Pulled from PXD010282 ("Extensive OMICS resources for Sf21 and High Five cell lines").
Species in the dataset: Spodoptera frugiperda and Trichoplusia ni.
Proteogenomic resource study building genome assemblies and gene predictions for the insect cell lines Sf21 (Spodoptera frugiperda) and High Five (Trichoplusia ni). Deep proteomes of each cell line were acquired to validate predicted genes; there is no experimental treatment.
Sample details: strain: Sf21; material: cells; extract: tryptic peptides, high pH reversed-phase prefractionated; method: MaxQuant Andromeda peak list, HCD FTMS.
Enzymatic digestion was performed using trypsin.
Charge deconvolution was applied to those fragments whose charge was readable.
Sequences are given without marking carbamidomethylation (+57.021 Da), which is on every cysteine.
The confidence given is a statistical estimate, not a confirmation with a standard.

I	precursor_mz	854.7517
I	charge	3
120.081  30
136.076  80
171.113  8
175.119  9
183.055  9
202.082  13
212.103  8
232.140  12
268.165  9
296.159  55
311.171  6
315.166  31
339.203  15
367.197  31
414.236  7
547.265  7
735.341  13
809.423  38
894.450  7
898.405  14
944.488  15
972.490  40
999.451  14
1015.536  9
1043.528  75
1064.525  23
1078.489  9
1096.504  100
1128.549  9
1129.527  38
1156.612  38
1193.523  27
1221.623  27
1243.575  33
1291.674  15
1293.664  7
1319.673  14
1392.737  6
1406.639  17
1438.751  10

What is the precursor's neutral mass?
2561.233 Da, from (m/z − 1.00728) × 3.

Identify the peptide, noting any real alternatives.
1. RPGAEAVAGYALYFPTYSTWEGR | almost certain

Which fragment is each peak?
F immonium: 120.081
Y immonium: 136.076
internal AV: 171.113
y1: 175.119
y2: 232.140
y4: 547.265
y6: 735.341
b9: 809.423
y7: 898.405
b10: 972.490
y8: 999.451
a11: 1015.536
b11: 1043.528
y9-H2O: 1078.489
y9: 1096.504
b12: 1156.612
y10: 1243.575
a13: 1291.674
b13: 1319.673
y11: 1406.639